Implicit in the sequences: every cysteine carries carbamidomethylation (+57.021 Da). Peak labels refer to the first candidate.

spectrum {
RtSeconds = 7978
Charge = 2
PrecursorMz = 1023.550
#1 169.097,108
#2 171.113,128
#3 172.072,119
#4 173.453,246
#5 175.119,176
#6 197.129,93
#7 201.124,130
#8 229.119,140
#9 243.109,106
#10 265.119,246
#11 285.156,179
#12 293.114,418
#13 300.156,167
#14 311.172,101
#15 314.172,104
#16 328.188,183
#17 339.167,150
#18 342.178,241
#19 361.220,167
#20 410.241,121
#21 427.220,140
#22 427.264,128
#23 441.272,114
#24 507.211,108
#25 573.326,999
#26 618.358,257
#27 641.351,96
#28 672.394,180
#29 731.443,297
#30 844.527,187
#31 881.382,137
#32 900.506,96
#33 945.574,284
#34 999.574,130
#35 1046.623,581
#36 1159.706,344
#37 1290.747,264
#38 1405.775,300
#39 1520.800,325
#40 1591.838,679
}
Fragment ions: [(175.119, "y1 +R"), (361.220, "y3 +SV"), (618.358, "y6 +SAV"), (731.443, "y7 +I"), (844.527, "y8 +I"), (945.574, "y9 +T"), (1046.623, "y10 +T"), (1159.706, "y11 +L"), (1290.747, "y12 +M"), (1405.775, "y13 +D"), (1520.800, "y14 +D"), (1591.838, "y15 +A"), (171.113, "b2 +VA"), (285.156, "b3 +N"), (342.178, "b4 +G"), (172.072, "int NG"), (201.124, "int IS"), (243.109, "int ANG"), (300.156, "int IAD")]
Proposed peptide: VANGIADDMLTTIISAVSVR (medium, 70%); VANGIADDMLTTILSAVSVR (very low, 25%)

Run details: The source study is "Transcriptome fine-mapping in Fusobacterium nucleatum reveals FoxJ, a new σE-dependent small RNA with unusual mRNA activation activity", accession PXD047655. Derived from Fusobacterium nucleatum subsp. nucleatum ATCC 23726. Experimental condition: strain: ATCC 23726; material: cells; genome: NZ_CP028109.1. Digestion enzyme: trypsin. Spectra from Orbitrap Fusion, fragmentation method HCD.